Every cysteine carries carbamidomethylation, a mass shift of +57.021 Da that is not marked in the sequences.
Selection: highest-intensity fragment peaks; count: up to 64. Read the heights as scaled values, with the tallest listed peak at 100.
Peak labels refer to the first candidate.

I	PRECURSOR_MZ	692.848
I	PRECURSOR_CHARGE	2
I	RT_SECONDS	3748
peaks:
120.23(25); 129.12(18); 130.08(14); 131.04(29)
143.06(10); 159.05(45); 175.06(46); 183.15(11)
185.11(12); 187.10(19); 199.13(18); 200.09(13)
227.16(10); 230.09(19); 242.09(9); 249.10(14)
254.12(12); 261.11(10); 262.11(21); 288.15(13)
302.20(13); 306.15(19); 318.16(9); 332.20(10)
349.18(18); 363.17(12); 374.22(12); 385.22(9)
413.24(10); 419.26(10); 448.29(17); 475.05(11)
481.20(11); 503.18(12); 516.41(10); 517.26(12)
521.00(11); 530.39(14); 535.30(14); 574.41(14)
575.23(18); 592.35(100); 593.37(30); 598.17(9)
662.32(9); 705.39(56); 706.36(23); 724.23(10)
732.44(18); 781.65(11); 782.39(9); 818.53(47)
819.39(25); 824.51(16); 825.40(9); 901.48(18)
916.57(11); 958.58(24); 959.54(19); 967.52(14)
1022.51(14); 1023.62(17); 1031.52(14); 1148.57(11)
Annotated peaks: y1 +R 175.06, y3 +SS 349.18, y4 +V 448.29, y5 +S 535.30, y6 +G 592.35, y7 +L 705.39, y8 +L 818.53, y10 +GM[Oxidation] 1022.51, b4 363.17, y3-NH3 332.20, y5-H2O 517.26, y6-NH3 575.23, b7-H2O 662.32, y2 or b3 262.11, immonium F 120.23, y6 isotope 593.37, y7 isotope 706.36, y8 isotope 819.39
Peptide: GGFTGM[Oxidation]LLGSVSSR [very high, 99%]
Matched intensity: 43%
Bond coverage: 8 of 13
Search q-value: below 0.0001

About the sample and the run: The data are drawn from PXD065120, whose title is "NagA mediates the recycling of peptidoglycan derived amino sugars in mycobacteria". This one is from Mycolicibacterium smegmatis. Recorded for this sample: material: whole cells; medium: Middlebrook 7H9; time: mid-exponential phase (OD600 0.8); genotype: nagA deletion mutant. Digested with trypsin. The instrument used was Orbitrap Fusion. Expect fragment mass errors of up to 0.5 m/z.